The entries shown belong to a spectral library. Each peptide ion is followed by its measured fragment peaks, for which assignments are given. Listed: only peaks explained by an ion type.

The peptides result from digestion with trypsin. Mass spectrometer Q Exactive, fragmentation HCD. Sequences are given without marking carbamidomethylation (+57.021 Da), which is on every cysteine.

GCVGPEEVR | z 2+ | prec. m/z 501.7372
```
(102.055, 108) (Imm-E);
(158.093, 232) (y1-17);
(175.119, 337) (y1);
(190.065, 100) (a2);
(218.060, 578) (b2);
(274.188, 105) (y2);
(315.166, 96) (y5(2+));
(403.231, 49) (y3);
(532.273, 44) (y4);
(629.326, 286) (y5);
(686.347, 999) (y6);
(785.416, 497) (y7)
```
Chance of being right: 0.99

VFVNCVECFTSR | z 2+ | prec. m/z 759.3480
```
(120.081, 719) (Imm-F);
(175.120, 183) (y1);
(214.119, 98) (int(VN));
(219.150, 764) (a2);
(247.144, 999) (b2);
(363.199, 108) (y3);
(374.151, 140) (int(VNC));
(670.300, 291) (y5);
(799.343, 646) (y6);
(898.411, 470) (y7);
(1058.441, 370) (y8);
(1155.460, 104) (y9-17);
(1172.485, 848) (y9);
(1256.546, 122) (b10);
(1257.549, 123) (b10+i);
(1271.554, 434) (y10)
```
Chance of being right: 0.99

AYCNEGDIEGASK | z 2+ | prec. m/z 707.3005
```
(129.102, 183) (y1-18);
(130.086, 86) (y1-17);
(133.043, 958) (Imm-C(cam));
(136.076, 778) (Imm-Y);
(147.113, 189) (y1);
(201.124, 228) (int(DI-28));
(207.113, 999) (a2);
(229.119, 263) (int(DI));
(234.145, 294) (y2);
(235.108, 300) (b2);
(244.093, 65) (int(NE));
(275.081, 325) (int(CN));
(305.183, 86) (y3);
(324.102, 99) (int(YC));
(362.204, 459) (y4);
(395.139, 216) (b3);
(404.123, 154) (int(CNE));
(473.236, 71) (y5-18);
(491.247, 383) (y5);
(581.248, 103) (y11-18(2+));
(581.741, 210) (y11-17(2+));
(590.250, 226) (y11(2+));
(604.332, 313) (y6);
(638.223, 77) (b5);
(719.360, 137) (y7);
(776.380, 897) (y8);
(887.405, 113) (y9-18);
(905.423, 443) (y9);
(1002.447, 123) (y10-17);
(1019.466, 684) (y10);
(1179.497, 511) (y11)
```
Chance of being right: 0.99